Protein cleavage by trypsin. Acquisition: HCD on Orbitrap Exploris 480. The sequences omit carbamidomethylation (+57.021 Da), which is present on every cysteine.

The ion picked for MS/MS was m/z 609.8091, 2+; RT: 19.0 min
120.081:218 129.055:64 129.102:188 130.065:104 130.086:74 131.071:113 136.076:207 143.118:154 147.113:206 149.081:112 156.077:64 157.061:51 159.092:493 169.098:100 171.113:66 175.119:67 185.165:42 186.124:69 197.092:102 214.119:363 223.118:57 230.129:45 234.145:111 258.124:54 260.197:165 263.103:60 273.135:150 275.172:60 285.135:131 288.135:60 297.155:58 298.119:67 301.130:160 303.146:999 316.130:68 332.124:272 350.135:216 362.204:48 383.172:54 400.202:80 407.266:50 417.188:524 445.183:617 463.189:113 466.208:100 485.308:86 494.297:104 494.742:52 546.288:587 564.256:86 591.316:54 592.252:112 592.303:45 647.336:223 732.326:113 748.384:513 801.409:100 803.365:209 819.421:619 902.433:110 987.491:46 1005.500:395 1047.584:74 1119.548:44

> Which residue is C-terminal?
Lysine, written K.

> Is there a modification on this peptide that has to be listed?
No modification to report.

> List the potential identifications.
VNWATTPSSQK 99%

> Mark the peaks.
129.102: y1-H2O; 130.086: y1-NH3; 147.113: y1; 159.092: immonium W; 186.124: a2; 197.092: b2-NH3; 214.119: b2; 275.172: y2; 362.204: y3; 383.172: b3-NH3; 400.202: b3; 494.742: y9-NH3^2; 546.288: y5; 647.336: y6; 748.384: y7; 801.409: y8-H2O; 819.421: y8; 987.491: y9-H2O; 1005.500: y9; 1119.548: y10

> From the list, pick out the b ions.
b2 and b3.